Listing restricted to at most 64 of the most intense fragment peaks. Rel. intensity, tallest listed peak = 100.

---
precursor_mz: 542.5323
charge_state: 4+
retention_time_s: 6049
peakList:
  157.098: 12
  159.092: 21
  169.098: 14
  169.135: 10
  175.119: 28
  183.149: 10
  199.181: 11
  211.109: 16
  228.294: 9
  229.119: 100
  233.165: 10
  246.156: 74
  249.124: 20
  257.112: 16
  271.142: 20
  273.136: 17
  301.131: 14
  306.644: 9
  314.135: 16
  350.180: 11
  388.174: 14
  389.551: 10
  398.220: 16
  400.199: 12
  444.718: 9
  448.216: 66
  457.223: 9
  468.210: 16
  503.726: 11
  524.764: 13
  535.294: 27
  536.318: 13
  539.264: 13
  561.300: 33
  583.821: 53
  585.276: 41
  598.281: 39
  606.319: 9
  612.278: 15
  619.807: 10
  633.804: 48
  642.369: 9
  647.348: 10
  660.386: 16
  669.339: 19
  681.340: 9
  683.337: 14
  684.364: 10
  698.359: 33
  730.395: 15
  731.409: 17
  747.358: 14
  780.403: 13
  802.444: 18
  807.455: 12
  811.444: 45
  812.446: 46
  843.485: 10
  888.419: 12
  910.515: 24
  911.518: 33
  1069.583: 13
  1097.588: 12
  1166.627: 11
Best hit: IFHIDEHVGM[Oxidation]AVAGLISDAR
Assignment confidence: 0.99
Molecular formula: C95H151N27O29S | Monoisotopic mass: 2166.0892 Da | Intensity explained: 33% | Bond coverage: 11 of 19 | From protein: Proteasome subunit alpha type (732922, Q1HQ44) | Protein's organism: Bombyx mori | Order not fixed by the main ion series: I1-H3, I4-G9, S17-D18
Assignments: y2+ 246.156 | y4+ 448.216 | b11++ 633.804 | b10++ 598.281 | y14-NH3++ 698.359 | y5+ 561.300 | y1+ 175.119 | y8+ 802.444 | y7+ 731.409 | b3+ 398.220 | b14++ 747.358 | b12++ 683.337 | b9++ 524.764 | b9+++ 350.180 | a2+ 233.165

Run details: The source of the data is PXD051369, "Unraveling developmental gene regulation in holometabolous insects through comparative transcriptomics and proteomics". Species: Bombyx mori. The sample: material: whole animal; time: pupa, day 3 post-pupation; stage: pupa. Digestion enzyme: trypsin. The mass spectrometer used was Orbitrap Exploris 480, with HCD as the fragmentation method.